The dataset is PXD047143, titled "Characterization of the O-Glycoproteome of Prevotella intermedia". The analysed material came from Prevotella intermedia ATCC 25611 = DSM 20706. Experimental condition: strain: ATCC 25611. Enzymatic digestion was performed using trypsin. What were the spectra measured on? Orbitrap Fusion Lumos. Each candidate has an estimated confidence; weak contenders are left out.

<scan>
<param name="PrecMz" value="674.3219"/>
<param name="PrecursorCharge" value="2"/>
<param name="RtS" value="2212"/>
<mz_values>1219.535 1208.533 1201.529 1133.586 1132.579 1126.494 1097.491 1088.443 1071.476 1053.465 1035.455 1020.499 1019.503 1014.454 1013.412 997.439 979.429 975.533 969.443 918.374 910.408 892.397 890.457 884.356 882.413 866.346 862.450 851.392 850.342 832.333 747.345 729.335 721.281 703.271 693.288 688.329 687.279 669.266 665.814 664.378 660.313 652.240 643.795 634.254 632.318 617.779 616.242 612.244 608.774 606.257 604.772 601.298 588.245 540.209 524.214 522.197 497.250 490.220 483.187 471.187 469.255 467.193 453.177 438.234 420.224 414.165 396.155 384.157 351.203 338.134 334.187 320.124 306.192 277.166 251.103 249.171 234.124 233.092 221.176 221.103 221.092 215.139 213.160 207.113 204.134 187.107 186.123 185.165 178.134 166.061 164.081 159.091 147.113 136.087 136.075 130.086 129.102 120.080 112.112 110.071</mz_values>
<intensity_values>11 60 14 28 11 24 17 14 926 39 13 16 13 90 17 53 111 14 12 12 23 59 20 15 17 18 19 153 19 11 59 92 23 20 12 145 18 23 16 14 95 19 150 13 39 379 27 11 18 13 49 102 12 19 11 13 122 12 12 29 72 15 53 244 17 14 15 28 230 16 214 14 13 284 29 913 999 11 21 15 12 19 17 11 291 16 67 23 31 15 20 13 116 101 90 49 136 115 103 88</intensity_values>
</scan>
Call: [+26.0157]-IHGYYSYSFGK (probable, 90%)
Modifications: an acetaldehyde adduct on the N-terminus
Error: -0.2 ppm
Bond coverage: 10 of 10
Order taken from the database: none
Ion assignments:
147.113: y1
204.134: y2
351.203: y3
438.234: y4
601.298: y5
688.329: y6
851.392: y7
1014.454: y8
1071.476: y9
1208.533: y10
604.772: y10^2
277.166: b2
334.187: b3
497.250: b4
660.313: b5
747.345: b6
910.408: b7
997.439: b8
1201.529: b10
129.102: y1-18
130.086: y1-17
186.123: y2-18
187.107: y2-17
420.224: y4-18
1053.465: y9-18
729.335: b6-18
892.397: b7-18
979.429: b8-18
490.220: b8-18^2
1126.494: b9-18
112.112: a1
249.171: a2
306.192: a3
469.255: a4
632.318: a5
882.413: a7
969.443: a8
665.814: parent-17^2
221.092: internal GY
233.092: internal YS-18
251.103: internal YS
320.124: internal SYS-18
338.134: internal SYS
384.157: internal GYY
396.155: internal YYS-18
414.165: internal YYS
471.187: internal GYYS
110.071: Imm-H
120.080: Imm-F
136.075: Imm-Y